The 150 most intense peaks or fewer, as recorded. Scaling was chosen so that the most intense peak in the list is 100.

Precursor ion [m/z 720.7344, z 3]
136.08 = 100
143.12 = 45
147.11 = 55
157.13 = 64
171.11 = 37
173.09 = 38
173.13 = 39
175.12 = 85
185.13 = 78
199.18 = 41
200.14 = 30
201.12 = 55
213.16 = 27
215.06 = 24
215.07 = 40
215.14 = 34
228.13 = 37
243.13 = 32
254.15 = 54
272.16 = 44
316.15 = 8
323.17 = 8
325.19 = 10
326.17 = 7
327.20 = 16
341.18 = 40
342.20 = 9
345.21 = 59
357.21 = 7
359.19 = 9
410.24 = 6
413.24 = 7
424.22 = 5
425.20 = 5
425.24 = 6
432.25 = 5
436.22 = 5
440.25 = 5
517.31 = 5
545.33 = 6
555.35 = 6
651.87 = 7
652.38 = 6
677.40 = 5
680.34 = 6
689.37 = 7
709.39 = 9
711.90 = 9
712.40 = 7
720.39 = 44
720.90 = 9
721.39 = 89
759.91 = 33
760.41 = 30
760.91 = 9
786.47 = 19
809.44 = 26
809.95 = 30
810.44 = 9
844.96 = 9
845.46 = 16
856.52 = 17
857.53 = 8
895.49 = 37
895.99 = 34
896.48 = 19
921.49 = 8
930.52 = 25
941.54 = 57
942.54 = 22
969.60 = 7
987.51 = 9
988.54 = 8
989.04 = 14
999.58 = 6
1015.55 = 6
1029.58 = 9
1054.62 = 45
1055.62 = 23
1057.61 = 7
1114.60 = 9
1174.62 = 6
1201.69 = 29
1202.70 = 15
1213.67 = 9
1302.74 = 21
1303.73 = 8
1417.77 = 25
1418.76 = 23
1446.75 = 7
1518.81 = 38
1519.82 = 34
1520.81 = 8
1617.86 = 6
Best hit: IASVTAVTDTFITERPIPTK
Match confidence: 0.99
Error: -1.1 ppm
Explained intensity: 58%
Bond coverage: 14 of 19
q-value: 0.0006
What each peak is:
147.11: y1
345.21: y3
555.35: y5
941.54: y8
1054.62: y9
1201.69: y10
1302.74: y11
651.87: y11(2+)
1417.77: y12
709.39: y12(2+)
1518.81: y13
759.91: y13(2+)
1617.86: y14
809.44: y14(2+)
844.96: y15(2+)
895.49: y16(2+)
988.54: y18(2+)
185.13: b2
272.16: b3
327.20: y3-H2O
1015.55: y19-NH3(2+)
254.15: b3-H2O
157.13: a2
143.12: int. AV-CO
171.11: int. AV
173.09: int. TA
173.13: int. VT-CO
201.12: int. VT
215.14: int. IT
316.15: int. VTD
359.19: int. ASVT
652.38: y11(2+) iso1
760.41: y13(2+) iso1
760.91: y13(2+) iso2
845.46: y15(2+) iso1
895.99: y16(2+) iso1
896.48: y16(2+) iso2
942.54: y8 iso1
989.04: y18(2+) iso1
1055.62: y9 iso1
1202.70: y10 iso1
1418.76: y12 iso1
1519.82: y13 iso1
1520.81: y13 iso2

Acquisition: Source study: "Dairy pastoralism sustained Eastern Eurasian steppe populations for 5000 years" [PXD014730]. Sample conditions: organism: Homo sapiens (ancient); material: dental calculus; extract: demineralized, SP3 protein extraction. Proteins were proteolysed with trypsin. Which instrument? Q Exactive.